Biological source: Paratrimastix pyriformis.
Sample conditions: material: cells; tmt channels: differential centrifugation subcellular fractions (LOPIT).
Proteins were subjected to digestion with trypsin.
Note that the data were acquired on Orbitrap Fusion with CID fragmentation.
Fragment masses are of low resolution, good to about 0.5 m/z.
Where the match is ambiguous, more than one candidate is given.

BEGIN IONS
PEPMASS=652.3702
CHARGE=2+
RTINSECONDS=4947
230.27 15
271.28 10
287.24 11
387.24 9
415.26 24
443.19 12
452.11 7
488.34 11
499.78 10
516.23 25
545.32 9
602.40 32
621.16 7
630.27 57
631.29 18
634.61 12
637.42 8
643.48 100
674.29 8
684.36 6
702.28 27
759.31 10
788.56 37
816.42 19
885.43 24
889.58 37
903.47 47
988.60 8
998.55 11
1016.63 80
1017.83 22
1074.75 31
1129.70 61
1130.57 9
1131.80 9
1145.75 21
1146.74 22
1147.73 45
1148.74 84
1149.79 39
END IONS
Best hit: [TMT6plex]-GQTWGGSLIR
Certainty: 99%
Not ruled out: nothing close
Modified residues: a TMT 6/10/11-plex tag on the N-terminus | Elemental formula: C55[13C]4H95N16[15N]O16 | Mass error: +0.9 ppm | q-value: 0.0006 | Residues the ladder does not order: none
Fragment annotation: 271.28 is y2-NH3, 287.24 is b1, 387.24 is a2, 415.26 is b2, 488.34 is y4 or a3, 516.23 is b3, 545.32 is y5, 602.40 is y6, 643.48 is p-H2O++, 674.29 is a4, 684.36 is b4-H2O, 702.28 is b4, 759.31 is b5, 788.56 is y7, 816.42 is b6, 885.43 is b7-H2O, 889.58 is y8, 903.47 is b7, 988.60 is a8, 998.55 is b8-H2O, 1016.63 is b8, 1017.83 is b8 M+1, 1129.70 is b9, 1130.57 is b9 M+1